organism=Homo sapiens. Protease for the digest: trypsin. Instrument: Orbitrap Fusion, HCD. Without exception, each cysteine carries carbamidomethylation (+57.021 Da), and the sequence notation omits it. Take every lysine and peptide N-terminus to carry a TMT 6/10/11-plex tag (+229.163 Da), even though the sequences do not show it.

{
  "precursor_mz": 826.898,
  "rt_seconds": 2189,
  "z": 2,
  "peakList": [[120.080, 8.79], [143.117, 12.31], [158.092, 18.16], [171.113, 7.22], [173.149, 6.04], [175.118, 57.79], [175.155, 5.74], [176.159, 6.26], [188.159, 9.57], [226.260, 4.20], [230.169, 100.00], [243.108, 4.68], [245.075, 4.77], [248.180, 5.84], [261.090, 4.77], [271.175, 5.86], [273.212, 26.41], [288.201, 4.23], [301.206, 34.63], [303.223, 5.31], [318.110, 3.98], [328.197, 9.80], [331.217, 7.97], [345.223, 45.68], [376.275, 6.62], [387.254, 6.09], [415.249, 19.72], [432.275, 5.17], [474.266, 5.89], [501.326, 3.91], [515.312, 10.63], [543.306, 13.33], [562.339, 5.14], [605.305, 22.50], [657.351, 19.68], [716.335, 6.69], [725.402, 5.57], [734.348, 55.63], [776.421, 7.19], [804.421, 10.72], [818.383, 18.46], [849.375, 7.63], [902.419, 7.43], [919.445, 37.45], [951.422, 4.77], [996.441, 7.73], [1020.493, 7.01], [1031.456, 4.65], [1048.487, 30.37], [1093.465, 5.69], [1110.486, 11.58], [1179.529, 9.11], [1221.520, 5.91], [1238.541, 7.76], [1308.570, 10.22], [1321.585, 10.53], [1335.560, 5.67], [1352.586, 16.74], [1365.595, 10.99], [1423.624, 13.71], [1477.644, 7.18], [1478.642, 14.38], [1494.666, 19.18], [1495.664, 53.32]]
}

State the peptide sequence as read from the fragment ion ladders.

The precursor ion at m/z 826.898 carries charge 2+, so its neutral mass is 1651.781 Da.

y series, C-terminal end first, starting from the mass of water plus a proton (19.018):
y1 175.118: +156.100 = R
y2 288.201: +113.083 = L/I
y3 345.223: +57.022 = G
y4 474.266: +129.043 = E
y5 605.305: +131.039 = M
y6 734.348: +129.043 = E
y7 849.375: +115.027 = D
y8 996.441: +147.066 = F
y9 1110.486: +114.045 = N
y10 1238.541: +128.055 = Q
y11 1352.586: +114.045 = N
Final y -> MH+: 300.20 = A with the terminal +229.16

Beginning at a proton (1.007), read the b ions from the N-terminus:
b1 301.206: +300.199 = A with the terminal +229.16
b2 415.249: +114.043 = N
b3 543.306: +128.057 = Q
b4 657.351: +114.045 = N
b5 804.421: +147.070 = F
b6 919.445: +115.024 = D
b7 1048.487: +129.042 = E
b8 1179.529: +131.042 = M
b9 1308.570: +129.041 = E
b10 1365.595: +57.025 = G
How far from the last b ion to MH+ minus water? 269.18 = a gap that may be L/I + R (this step gives no order)

The spectrum matches ANQNFDEMEGIR, whose calculated mass is 1651.783 Da. These steps cannot tell L from I.

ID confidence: 0.99
Peak assignments: 230.169 = tag ion | 175.118 = y(1) | 734.348 = y(6) | 345.223 = y(3) | 919.445 = b(6) | 301.206 = b(1) | 1048.487 = b(7) | 273.212 = a(1) | 605.305 = y(5) | 415.249 = b(2) | 657.351 = b(4) | 818.383 = precursor-NH3(2+) | 158.092 = y(1)-NH3 | 1352.586 = y(11) | 543.306 = b(3) | 143.117 = internal GI-CO | 1110.486 = y(9) | 1365.595 = b(10) | 804.421 = b(5) | 515.312 = a(3) | 1308.570 = b(9) | 328.197 = y(3)-NH3 | 1179.529 = b(8) | 120.080 = immonium F | 1238.541 = y(10) | 996.441 = y(8) | 849.375 = y(7) | 902.419 = b(6)-NH3 | 171.113 = internal GI | 776.421 = a(5) | 1020.493 = a(7) | 716.335 = y(6)-H2O | 387.254 = a(2) | 1221.520 = y(10)-NH3 | 474.266 = y(4) | 271.175 = y(2)-NH3 | 1093.465 = y(9)-NH3 | 1335.560 = y(11)-NH3 | 261.090 = internal EM | 245.075 = internal DE | 243.108 = internal NQ | 1031.456 = b(7)-NH3 | 288.201 = y(2) | 318.110 = internal MEG